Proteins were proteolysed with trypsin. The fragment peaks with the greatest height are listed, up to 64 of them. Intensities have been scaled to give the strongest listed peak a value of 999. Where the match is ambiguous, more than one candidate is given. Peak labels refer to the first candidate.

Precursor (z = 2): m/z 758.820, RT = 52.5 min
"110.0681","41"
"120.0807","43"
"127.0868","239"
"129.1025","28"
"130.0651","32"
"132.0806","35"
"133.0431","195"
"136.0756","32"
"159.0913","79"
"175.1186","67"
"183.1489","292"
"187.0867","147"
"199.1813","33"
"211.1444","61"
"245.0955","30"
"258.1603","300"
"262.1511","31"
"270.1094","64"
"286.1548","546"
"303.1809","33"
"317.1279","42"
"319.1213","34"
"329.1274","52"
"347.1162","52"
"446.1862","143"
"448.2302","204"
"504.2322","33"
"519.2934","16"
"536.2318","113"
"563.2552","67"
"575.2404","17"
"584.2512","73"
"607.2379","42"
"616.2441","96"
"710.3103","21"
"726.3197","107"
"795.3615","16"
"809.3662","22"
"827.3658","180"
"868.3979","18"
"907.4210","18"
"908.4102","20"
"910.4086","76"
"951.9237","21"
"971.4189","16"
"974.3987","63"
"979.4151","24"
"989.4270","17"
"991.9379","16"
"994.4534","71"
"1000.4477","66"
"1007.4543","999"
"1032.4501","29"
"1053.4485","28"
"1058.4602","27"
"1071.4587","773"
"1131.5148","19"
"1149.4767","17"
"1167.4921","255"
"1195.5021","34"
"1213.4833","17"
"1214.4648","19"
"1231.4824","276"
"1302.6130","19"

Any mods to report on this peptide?
Yes, carbamidomethylation on C3 and oxidation on M5.

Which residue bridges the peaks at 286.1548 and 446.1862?
Gap 160.0314: cysteine (C) with carbamidomethylation, residue mass 160.0306.

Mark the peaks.
175.1186 (y1), 262.1511 (y2), 448.2302 (y3), 563.2552 (y4), 726.3197 (y5), 827.3658 (y6), 974.3987 (y7), 1071.4587 (y8), 536.2318 (y8^2), 1231.4824 (y9), 616.2441 (y9^2), 286.1548 (b2), 446.1862 (b3), 809.3662 (y6-H2O), 910.4086 (y7-CH4SO), 1007.4543 (y8-CH4SO), 1053.4485 (y8-H2O), 504.2322 (y8-CH4SO^2), 1167.4921 (y9-CH4SO), 1213.4833 (y9-H2O), 1214.4648 (y9-NH3), 584.2512 (y9-CH4SO^2), 607.2379 (y9-H2O^2), 258.1603 (a2), 245.0955 (PM[Oxidation] internal), 319.1213 (WC[Carbamidomethyl]-CO internal), 347.1162 (WC[Carbamidomethyl] internal), 133.0431 (imm. C(cam)), 136.0756 (imm. Y), 159.0913 (imm. W)

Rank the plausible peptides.
  VWC[Carbamidomethyl]PM[Oxidation]TYDWSR, 0.99

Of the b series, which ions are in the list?
b2 and b3.

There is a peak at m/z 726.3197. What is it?
What appears at m/z 726.3197 is y5, namely the last 5 residues (YDWSR), charge 1+.

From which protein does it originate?
Uncharacterized protein (SMACR_07750, A0A8S8ZPU3), residues 114 to 124.